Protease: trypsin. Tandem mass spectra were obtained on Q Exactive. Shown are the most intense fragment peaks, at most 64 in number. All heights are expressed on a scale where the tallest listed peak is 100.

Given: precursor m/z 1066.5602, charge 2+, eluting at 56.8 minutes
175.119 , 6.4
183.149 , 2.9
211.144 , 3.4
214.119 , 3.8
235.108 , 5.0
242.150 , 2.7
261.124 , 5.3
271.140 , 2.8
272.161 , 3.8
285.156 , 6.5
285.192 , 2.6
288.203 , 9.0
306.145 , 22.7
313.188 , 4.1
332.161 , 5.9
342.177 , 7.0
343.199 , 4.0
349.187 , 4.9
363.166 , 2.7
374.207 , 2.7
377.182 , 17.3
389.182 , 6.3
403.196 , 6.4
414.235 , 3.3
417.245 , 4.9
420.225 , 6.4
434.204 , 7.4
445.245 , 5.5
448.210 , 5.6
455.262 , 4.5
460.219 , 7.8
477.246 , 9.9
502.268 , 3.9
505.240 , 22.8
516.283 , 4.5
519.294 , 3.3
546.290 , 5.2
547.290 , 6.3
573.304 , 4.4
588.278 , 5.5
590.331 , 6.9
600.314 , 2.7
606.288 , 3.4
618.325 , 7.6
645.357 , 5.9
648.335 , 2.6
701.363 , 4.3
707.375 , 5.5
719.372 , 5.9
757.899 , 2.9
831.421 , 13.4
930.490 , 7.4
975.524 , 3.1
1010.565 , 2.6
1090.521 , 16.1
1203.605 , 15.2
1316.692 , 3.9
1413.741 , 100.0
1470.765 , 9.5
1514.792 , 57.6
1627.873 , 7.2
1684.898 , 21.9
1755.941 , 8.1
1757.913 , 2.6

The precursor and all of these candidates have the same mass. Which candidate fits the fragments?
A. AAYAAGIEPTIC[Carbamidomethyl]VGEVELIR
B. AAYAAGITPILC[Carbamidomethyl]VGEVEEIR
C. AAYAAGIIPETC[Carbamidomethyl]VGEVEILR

B.

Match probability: 0.99
Explained peaks: 175.119 is y1; 288.203 is y2; 417.245 is y3; 546.290 is y4; 645.357 is y5; 831.421 is y7; 930.490 is y8; 1090.521 is y9; 1203.605 is y10; 1316.692 is y11; 1413.741 is y12; 707.375 is y12^2; 1514.792 is y13; 757.899 is y13^2; 1627.873 is y14; 1684.898 is y15; 1755.941 is y16; 306.145 is b3; 377.182 is b4; 505.240 is b6; 618.325 is b7; 719.372 is b8; 600.314 is b7-H2O; 701.363 is b8-H2O; 349.187 is a4; 477.246 is a6; 590.331 is a7; 183.149 is int PI-CO; 211.144 is int PI; 235.108 is int AY; 242.150 is int AGI; 272.161 is int GIT; 313.188 is int AAGI; 343.199 is int AGIT; 363.166 is int YAAG